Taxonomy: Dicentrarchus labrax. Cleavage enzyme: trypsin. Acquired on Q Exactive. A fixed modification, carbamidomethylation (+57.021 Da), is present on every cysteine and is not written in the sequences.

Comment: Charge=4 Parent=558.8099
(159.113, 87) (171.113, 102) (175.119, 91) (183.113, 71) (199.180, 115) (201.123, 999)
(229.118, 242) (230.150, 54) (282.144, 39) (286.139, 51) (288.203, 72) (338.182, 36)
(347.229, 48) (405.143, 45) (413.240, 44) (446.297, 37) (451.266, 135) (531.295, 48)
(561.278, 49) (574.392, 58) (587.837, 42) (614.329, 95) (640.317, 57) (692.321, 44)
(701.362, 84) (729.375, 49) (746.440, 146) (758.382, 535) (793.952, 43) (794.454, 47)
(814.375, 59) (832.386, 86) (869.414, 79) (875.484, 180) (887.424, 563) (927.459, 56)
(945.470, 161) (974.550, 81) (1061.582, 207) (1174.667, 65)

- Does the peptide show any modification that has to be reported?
  Yes, the peptide carries deamidation on N3.

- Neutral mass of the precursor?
  Multiplying (m/z − 1.00728) by 4 gives a neutral mass of 2231.210 Da.

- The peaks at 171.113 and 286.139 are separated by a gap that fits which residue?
  Measured gap 115.026 versus residue mass 115.027: a match to asparagine (N) with deamidation.

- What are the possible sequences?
  1. IGN[+0.9840]MTKPTTIISVEGDKVTVK: 98%

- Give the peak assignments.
  y3 +TVK 347.229 | y4 +V 446.297 | y5 +K 574.392 | y7 +GD 746.440 | y8 +E 875.484 | y9 +V 974.550 | y10 +S 1061.582 | y10²⁺ 531.295 | y11 +I 1174.667 | y11²⁺ 587.837 | y15²⁺ 793.952 | b2 +IG 171.113 | b3 +N[+0.9840] 286.139 | b9 945.470 | b9-H2O 927.459 | internal GN[+0.9840]MT 405.143 | internal PTTI 413.240 | y15²⁺+i 794.454

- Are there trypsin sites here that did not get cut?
  Yes; the enzyme missed 1, after K17.

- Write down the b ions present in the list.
  b2, b3 and b9.

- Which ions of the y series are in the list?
  y3, y4, y5, y7, y8, y9, y10, y11 and y15.

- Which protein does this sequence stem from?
  Cellular retinoic acid-binding protein 1 (A0A8C4EBW9), residues 91 to 111.